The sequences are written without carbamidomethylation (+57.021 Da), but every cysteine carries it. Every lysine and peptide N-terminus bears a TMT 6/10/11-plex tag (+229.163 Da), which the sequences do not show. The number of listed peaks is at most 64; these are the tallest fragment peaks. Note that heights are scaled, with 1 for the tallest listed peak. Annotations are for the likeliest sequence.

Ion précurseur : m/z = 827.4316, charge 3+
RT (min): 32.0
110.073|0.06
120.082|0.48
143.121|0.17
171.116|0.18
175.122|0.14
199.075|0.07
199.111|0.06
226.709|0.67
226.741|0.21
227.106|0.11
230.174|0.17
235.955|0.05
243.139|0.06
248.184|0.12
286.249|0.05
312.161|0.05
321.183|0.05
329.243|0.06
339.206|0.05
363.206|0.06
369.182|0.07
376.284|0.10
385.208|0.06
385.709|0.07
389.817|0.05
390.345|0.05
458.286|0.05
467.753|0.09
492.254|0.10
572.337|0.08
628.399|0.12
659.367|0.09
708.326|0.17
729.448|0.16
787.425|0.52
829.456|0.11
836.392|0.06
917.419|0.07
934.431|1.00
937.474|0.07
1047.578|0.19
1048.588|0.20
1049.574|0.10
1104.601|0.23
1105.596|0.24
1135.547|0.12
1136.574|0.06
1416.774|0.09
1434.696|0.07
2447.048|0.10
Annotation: [(120.082, "Imm-F"), (143.121, "int. IG-CO"), (171.116, "int. IG"), (175.122, "y1"), (199.111, "int. PE-CO"), (227.106, "int. PE"), (230.174, "intact tag"), (243.139, "int. LE"), (329.243, "b1"), (363.206, "y3"), (458.286, "b2"), (492.254, "y4"), (572.337, "b3"), (659.367, "b4"), (708.326, "y6"), (787.425, "b5"), (917.419, "y8-NH3"), (934.431, "y8"), (1047.578, "b7"), (1048.588, "b7 iso1"), (1049.574, "b7 iso2"), (1104.601, "b8"), (1105.596, "b8 iso1"), (1416.774, "b11-NH3")]
What it could be:
1. VENSQFIGLESIPESEESTR | high
Molecular formula: C103[13C]4H171N26[15N]O40
Calculated mass: 2479.2281 Da
Precursor mass error: +18.1 ppm
Share of listed intensity explained: 63%
Order not shown by the fragments: F6-I7, L9-I12, P13-E14, S15-E16, S18-T19

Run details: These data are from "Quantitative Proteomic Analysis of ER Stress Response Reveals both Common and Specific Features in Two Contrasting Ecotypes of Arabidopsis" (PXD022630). Taxonomy: Arabidopsis thaliana. Whole 9-day-old seedlings treated 12 h with 5 µg/mL tunicamycin or untreated; urea lysis, TCA precipitation, trypsin digestion, TMT labelling, high-pH reverse-phase fractionation, nanoLC-MS/MS on Q Exactive Plus. The sample: material: whole seedlings. The proteins underwent trypsin digestion. Fragmentation = HCD.